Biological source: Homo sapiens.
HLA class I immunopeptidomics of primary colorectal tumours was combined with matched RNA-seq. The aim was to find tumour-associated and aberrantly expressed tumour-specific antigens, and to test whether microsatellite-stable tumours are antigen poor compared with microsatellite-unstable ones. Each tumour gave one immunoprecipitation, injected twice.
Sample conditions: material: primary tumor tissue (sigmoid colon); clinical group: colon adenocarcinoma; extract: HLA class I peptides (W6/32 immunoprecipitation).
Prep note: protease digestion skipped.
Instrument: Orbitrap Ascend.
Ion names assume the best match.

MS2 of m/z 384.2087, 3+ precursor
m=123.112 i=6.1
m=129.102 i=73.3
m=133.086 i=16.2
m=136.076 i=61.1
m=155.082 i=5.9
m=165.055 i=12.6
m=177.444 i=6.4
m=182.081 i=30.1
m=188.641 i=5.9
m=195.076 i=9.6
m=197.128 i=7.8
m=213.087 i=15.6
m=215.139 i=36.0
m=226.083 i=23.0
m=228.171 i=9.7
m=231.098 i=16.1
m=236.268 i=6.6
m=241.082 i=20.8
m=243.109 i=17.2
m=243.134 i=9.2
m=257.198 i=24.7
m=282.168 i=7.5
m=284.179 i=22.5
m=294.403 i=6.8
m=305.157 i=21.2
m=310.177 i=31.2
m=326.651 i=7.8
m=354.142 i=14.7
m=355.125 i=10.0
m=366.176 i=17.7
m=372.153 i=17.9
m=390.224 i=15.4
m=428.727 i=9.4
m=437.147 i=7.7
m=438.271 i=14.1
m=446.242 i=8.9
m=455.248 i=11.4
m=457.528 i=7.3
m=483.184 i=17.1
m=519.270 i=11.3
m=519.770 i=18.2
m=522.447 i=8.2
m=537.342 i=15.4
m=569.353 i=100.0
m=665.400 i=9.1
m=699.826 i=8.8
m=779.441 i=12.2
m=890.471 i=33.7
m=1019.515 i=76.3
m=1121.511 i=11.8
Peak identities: y1+ (182.08) | y2+ (310.18) | y3+ (438.27) | y4+ (537.34) | y5+ (665.40) | y6+ (779.44) | y6++ (390.22) | y8++ (519.27) | b2+ (243.13) | y7-H2O+ (890.47) | y8-H2O+ (1019.52) | a2+ (215.14) | int ENQ-H2O (354.14) | int ENQ (372.15) | imm. Y (136.08)
Sequences that fit: {"LEENQVKKY": "confident, 99%"}
Monoisotopic mass: 1149.6030 Da; Error: +1.1 ppm; Share of listed intensity explained: 40%; Bond coverage: 8 of 8; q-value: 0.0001; From protein: Structural maintenance of chromosomes protein 1A (SMC1A, Q14683); Location: 367-375; Protein's organism: Homo sapiens; Neutral mass: 1149.604 Da